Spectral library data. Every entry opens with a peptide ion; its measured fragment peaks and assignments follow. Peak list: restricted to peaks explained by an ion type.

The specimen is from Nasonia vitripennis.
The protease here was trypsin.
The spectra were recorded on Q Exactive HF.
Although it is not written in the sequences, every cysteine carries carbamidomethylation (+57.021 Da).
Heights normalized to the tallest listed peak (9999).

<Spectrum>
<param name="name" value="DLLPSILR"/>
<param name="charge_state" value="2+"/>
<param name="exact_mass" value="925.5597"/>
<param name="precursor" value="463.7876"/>
<masses>585.371 86.097 229.118 201.123 293.189 70.066 488.317 175.119 698.454 349.731 342.201 298.176 183.149 401.286 185.092 288.202 567.364 211.144 199.180 227.175</masses>
<heights>9999 6020 6000 5966 3169 1344 980 967 965 334 279 257 256 245 220 211 194 112 108 107</heights>
<ion>"y5" "Imm-L/I" "b2" "a2" "y5 2+" "Imm-P" "y4" "y1" "y6" "y6 2+" "b3" "int. LPS" "int. LP-CO" "y3" "int. PS" "y2" "y5-H2O" "int. LP" "int. LL-CO" "int. LL"</ion>
</Spectrum>
Chance of being right: 0.99

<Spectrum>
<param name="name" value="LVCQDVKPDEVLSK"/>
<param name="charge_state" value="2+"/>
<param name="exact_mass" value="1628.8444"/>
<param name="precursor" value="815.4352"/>
<masses>129.102 709.350 234.144 787.419 915.505 185.164 1038.472 404.122 347.229 147.112 1014.578 1129.600 133.043 616.280 130.086 769.401 503.191 758.874 1417.702 575.336 1184.571 213.159 1257.662 806.415 715.346 373.183</masses>
<heights>9999 9439 7372 7357 4300 4192 3966 3887 3851 3627 3345 3327 3106 2715 2295 2153 2062 2048 2026 1969 1782 1730 1671 1526 1490 1349</heights>
<ion>"y1-H2O" "y12 2+" "y2" "y7" "y8" "a2" "b9-NH3" "int. CQD" "y3" "y1" "y9" "y10" "Imm-C(cam)" "b5" "y1-NH3" "y7-H2O" "int. VCQD" "y13 2+" "y12" "y5" "b10" "b2" "y11" "p-H2O 2+" "b6" "b3"</ion>
</Spectrum>
Chance of being right: 0.90

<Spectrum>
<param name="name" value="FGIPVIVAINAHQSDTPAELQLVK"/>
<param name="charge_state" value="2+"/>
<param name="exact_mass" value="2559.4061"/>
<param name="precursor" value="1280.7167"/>
<masses>1122.125 1650.841 1834.972 1465.765 998.589 897.542 310.212 514.302 1200.646 797.491 1272.203 1763.932 1934.035 1328.704 480.318 627.385 1536.797 600.406 1113.615 487.321 197.128 1663.871 1562.831 409.280 359.265 726.454 1360.776 1311.677 1232.720 1095.659 967.523 1024.064 539.283 2047.102 246.181 599.394 593.401 486.309 698.458 1961.023 318.181 1645.873 1448.752 2074.098</masses>
<heights>9999 8067 6901 6770 6033 5442 4974 4825 4536 4293 4110 4036 4004 3806 3800 3746 3666 3487 3000 2944 2885 2802 2795 2749 2727 2196 2154 2099 2056 1865 1741 1688 1625 1616 1537 1516 1470 1463 1311 1307 1289 1271 1269 1253</heights>
<ion>"y21 2+" "y15" "y17" "y13" "y9" "y8" "int. IPV" "b5" "y11" "b8" "p-NH3 2+" "y16" "y18" "y12" "int. PVIVA" "b6" "y14" "y5" "y10" "y4" "int. PV" "b16" "b15" "int. PVIV" "y3" "b7" "b13" "y12-NH3" "b12" "b11" "y18 2+" "y19 2+" "int. PAELQ" "y19" "y2" "a6" "int. PVIVAI" "a5" "a7" "b19" "b3" "b16-H2O" "y13-NH3" "b20"</ion>
</Spectrum>
Chance of being right: 0.99

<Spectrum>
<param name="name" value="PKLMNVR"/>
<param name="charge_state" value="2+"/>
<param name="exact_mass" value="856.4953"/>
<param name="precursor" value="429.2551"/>
<masses>70.066 632.353 86.097 84.081 519.269 226.154 380.727 175.119 72.081 339.239 760.448 388.231 420.250 87.056</masses>
<heights>9999 8040 7196 4701 3584 3569 3111 2621 2129 1166 1046 833 268 237</heights>
<ion>"Imm-P" "y5" "Imm-L/I" "Imm-K-NH3" "y4" "b2" "y6 2+" "y1" "Imm-V" "b3" "y6" "y3" "p-H2O 2+" "Imm-N"</ion>
</Spectrum>
Chance of being right: 0.95

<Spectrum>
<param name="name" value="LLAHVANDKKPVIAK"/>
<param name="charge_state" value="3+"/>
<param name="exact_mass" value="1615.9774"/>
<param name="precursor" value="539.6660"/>
<masses>129.102 199.180 695.912 527.355 147.113 209.104 227.175 218.150 660.396 130.086 392.276 591.861 157.133 464.276 655.450 308.172 197.128 834.450 435.271 185.128 501.973 1083.658 331.233 752.956 542.334 752.456 440.598 237.134 200.139 407.274 169.134 310.212 1182.721 322.187 181.108 686.906 209.140</masses>
<heights>9999 4785 4536 4336 3242 2425 2402 2182 1832 1772 1661 1609 1534 1474 1459 1417 1356 1316 1075 1033 1030 969 954 832 818 796 790 757 722 644 625 610 599 579 577 566 564</heights>
<ion>"y1-H2O" "a2" "y13 2+" "y5" "y1" "int. AH" "b2" "y2" "y12 2+" "y1-NH3" "y7 2+" "y11 2+" "int. LA-CO" "y13 3+" "y6" "int. AHV" "int. PV" "b8" "b4" "int. LA" "y14 3+" "y10" "y3" "y14 2+ 13C" "y10 2+" "y14 2+" "y12 3+" "int. HV" "y2-H2O" "a4" "int. PV-CO" "int. PVI" "y11" "int. LAH" "int. AH-CO" "y13-H2O 2+" "int. HV-CO"</ion>
</Spectrum>
Chance of being right: 0.99

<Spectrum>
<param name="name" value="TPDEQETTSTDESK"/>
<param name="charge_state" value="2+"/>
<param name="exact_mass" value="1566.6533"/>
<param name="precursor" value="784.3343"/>
<masses>997.420 733.803 234.145 767.336 1369.543 129.103 666.287 868.393 443.178 199.108 775.826 1108.464 314.133 470.182</masses>
<heights>9999 6053 5650 5123 4899 4339 4326 4289 3926 3802 3689 3203 3100 2897</heights>
<ion>"y9" "y13 2+" "y2" "y7" "y12" "y1-H2O" "y6" "y8" "b4" "b2" "p-NH3 2+" "y10-NH3" "b3" "int. PDEQ"</ion>
</Spectrum>
Chance of being right: 0.99